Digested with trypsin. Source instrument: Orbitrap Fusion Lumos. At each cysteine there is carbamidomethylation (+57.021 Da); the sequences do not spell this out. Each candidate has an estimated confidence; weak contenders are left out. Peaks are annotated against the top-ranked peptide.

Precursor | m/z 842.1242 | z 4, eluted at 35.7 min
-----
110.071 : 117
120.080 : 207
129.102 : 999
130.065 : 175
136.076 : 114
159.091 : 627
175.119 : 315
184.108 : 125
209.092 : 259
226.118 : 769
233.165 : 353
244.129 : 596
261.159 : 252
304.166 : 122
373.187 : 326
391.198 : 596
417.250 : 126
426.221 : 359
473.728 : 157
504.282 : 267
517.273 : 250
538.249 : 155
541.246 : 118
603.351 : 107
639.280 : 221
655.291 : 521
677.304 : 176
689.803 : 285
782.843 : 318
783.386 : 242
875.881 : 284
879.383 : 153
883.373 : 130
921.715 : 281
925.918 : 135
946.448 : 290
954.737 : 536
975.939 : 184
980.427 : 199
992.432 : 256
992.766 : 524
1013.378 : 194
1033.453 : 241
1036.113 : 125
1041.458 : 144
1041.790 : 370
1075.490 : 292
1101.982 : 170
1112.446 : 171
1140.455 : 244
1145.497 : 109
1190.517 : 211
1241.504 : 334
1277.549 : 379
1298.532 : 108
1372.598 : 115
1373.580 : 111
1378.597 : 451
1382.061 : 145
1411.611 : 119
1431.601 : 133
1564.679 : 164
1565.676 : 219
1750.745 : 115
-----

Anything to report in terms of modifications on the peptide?
No, nothing to report.

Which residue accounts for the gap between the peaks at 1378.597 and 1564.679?
The two peaks differ by 186.082; this matches tryptophan (W), residue mass 186.079.

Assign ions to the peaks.
175.12 → y1
426.22 → y3
541.25 → y4
655.29 → y5
783.39 → y6
946.45 → y7
473.73 → y7(2+)
1075.49 → y8
538.25 → y8(2+)
1190.52 → y9
1277.55 → y10
639.28 → y10(2+)
1378.60 → y11
689.80 → y11(2+)
1564.68 → y12
782.84 → y12(2+)
1750.75 → y13
875.88 → y13(2+)
975.94 → y15(2+)
1033.45 → y16(2+)
1101.98 → y17(2+)
1145.50 → y18(2+)
883.37 → y21(3+)
1382.06 → y22(2+)
921.72 → y22(3+)
1431.60 → y23(2+)
954.74 → y23(3+)
992.43 → y24(3+)
1041.46 → y25(3+)
244.13 → b2
391.20 → b3
504.28 → b4
603.35 → b5
226.12 → b2-18
373.19 → b3-18
233.17 → internal FI-28
261.16 → internal FI
110.07 → imm(H)
120.08 → imm(F)
136.08 → imm(Y)
159.09 → imm(W)
992.77 → y24(3+) isotope
1041.79 → y25(3+) isotope
1565.68 → y12 isotope

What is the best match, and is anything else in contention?
DKFIVDDENSHDTVWWTSDEYKNDNHR
ID confidence: secure
Close rivals: none in contention

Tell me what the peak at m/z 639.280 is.
That peak, m/z 639.280, is y10(2+): the last 10 residues (SDEYKNDNHR), charge 2+.

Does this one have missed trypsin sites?
The missed-cleavage count is 2, with no cut after K2 and K22.